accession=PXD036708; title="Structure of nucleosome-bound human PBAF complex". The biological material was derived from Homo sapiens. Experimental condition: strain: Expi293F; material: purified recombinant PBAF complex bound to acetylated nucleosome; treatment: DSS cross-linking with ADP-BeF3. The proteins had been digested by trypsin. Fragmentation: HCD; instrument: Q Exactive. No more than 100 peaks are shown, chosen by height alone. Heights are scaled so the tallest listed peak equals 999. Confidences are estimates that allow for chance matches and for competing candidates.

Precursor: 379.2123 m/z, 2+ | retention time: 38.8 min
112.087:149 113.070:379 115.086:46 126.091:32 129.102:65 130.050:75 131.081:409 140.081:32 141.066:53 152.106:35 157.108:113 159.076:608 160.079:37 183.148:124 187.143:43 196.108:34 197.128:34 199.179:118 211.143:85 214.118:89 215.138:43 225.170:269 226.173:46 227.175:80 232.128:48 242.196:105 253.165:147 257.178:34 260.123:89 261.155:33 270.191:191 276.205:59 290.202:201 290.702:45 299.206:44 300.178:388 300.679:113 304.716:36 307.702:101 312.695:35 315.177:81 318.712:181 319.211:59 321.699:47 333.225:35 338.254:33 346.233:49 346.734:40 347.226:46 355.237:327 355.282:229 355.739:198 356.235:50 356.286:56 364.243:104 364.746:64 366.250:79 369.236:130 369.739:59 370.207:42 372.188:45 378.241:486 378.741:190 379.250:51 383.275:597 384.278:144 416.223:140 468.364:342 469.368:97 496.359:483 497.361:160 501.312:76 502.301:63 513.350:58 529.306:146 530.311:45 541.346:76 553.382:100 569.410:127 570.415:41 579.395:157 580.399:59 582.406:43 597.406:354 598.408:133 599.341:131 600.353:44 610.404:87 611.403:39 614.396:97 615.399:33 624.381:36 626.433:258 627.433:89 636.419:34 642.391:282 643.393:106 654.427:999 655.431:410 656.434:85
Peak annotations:
261.155 → y2
502.301 → y4
599.341 → y5
300.178 → y5++
159.076 → b2
129.102 → y1-H2O
372.188 → y3-NH3
141.066 → b2-H2O
131.081 → a2
370.207 → precursor-H2O++
160.079 → b2 iso1
300.679 → y5++ iso1
Proposed peptide: GTPLQNK, toss-up
Precursor neutral mass: 756.410 Da